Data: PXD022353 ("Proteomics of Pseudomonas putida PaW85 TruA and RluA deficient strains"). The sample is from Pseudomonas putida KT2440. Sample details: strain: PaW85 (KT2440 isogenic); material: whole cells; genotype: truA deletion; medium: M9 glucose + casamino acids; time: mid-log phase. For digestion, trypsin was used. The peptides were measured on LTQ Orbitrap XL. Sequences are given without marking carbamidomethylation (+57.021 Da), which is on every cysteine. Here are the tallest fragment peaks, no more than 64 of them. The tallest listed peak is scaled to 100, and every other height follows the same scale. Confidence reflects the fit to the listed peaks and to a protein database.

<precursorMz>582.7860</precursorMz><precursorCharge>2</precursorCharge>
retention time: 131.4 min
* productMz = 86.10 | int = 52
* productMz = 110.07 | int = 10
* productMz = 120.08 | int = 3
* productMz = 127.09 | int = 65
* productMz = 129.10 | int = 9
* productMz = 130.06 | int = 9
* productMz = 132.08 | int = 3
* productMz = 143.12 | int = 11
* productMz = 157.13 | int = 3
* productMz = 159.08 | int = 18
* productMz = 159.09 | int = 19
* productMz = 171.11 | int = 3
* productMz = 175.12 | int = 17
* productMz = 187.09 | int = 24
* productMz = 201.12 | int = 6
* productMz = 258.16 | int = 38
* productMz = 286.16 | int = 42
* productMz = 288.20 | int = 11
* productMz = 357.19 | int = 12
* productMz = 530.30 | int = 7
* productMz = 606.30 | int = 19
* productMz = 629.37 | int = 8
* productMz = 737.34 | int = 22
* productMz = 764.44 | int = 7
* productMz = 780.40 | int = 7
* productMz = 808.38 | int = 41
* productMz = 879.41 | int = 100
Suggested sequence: VWAAMTAMQR [99%]
Modifications: none
Chemical formula: C50H81N15O13S2
Share of listed intensity explained: 55%
Bond coverage: 5 of 9
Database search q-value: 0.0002
Species: Pseudomonas putida
What each peak is: 159.09 W immonium, 175.12 y1+, 258.16 a2+, 286.16 b2+, 357.19 b3+, 606.30 y5+, 737.34 y6+, 808.38 y7+, 879.41 y8+